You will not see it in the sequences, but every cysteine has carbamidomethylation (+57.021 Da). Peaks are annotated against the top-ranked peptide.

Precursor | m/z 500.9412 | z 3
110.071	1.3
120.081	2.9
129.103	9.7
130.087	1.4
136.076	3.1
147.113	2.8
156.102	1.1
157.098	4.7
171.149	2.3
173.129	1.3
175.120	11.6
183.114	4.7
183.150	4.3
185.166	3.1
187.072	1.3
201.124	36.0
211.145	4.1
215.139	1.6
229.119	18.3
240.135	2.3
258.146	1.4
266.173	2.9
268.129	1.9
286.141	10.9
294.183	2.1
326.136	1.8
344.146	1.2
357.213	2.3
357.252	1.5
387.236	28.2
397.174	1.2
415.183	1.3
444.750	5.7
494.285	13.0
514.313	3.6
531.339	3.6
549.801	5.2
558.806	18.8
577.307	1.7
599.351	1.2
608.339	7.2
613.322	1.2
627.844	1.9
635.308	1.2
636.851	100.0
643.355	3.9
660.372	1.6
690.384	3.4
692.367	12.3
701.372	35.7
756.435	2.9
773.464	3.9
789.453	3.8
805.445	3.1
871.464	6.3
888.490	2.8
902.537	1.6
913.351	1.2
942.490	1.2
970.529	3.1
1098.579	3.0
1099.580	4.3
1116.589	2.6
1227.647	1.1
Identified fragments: y1 +R = 175.120; y4 +SIR = 531.339; y4++ = 266.173; y6 +LE = 773.464; y6++ = 387.236; y7 +D = 888.490; y7++ = 444.750; y8++ +V = 494.285; y9++ +E = 558.806; y10++ +V = 608.339; y11++ +G = 636.851; y12++ +E = 701.372; b2 +VE = 229.119; b3 +G = 286.141; b6 +VEV = 613.322; y4-NH3 = 514.313; y5-NH3 = 643.355; y6-NH3 = 756.435; y7-NH3 = 871.464; y8-NH3 = 970.529; y9-NH3 = 1099.580; y9-H2O++ = 549.801; y11-H2O++ = 627.844; y12-H2O++ = 692.367; b3-H2O = 268.129; a2 = 201.124; a3 = 258.146; GV-CO internal = 129.103; GV internal = 157.098; EG internal = 187.072; EVD-H2O internal = 326.136; EVD internal = 344.146; EGVE internal = 415.183
Best candidate: VEGVEVDLESIRR, confident, 99%
Modified residues: none
Formula: C63H109N19O23
Theoretical neutral mass: 1499.7944 Da
Mass error: +4.9 ppm
Cleavages seen: 9 of 12
Protein's organism: Homo sapiens
Order not shown by the fragments: L8-E9, S10-R12

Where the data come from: The sample was obtained from Homo sapiens. Fragmentation was done with HCD.